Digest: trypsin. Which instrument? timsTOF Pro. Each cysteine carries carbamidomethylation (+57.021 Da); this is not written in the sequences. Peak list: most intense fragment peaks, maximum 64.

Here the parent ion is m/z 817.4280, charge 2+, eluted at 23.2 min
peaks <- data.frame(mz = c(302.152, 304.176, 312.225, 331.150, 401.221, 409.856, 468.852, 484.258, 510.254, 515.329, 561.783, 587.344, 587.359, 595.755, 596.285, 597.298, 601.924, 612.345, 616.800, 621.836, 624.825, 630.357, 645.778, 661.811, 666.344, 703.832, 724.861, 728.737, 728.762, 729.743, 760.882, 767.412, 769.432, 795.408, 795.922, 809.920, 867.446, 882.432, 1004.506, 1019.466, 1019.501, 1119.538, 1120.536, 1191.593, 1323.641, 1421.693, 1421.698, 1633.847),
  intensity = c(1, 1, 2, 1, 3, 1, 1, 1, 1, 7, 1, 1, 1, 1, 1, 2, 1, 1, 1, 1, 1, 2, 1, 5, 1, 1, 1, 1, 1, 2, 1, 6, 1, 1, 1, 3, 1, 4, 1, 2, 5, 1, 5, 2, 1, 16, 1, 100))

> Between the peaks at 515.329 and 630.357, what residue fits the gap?
Between the peaks lies a gap of 115.028, matching aspartate (D), for which the residue mass is 115.027.

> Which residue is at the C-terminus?
Arginine (R).

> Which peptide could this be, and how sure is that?
1. IVVMATHDHDLVQR 99%

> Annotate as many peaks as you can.
1633.847 = precursor, 1421.693 = y12, 515.329 = y4, 767.412 = y6, 661.811 = y11^2, 1120.536 = y9, 1019.501 = y8, 882.432 = y7, 401.221 = internal VVMA, 312.225 = b3, 630.357 = y5, 1191.593 = y10, 867.446 = b8, 510.254 = y8^2, 612.345 = y5-18, 1004.506 = b9, 760.882 = y13^2, 666.344 = b12^2, 302.152 = internal VMA, 616.800 = b11^2, 1119.538 = b10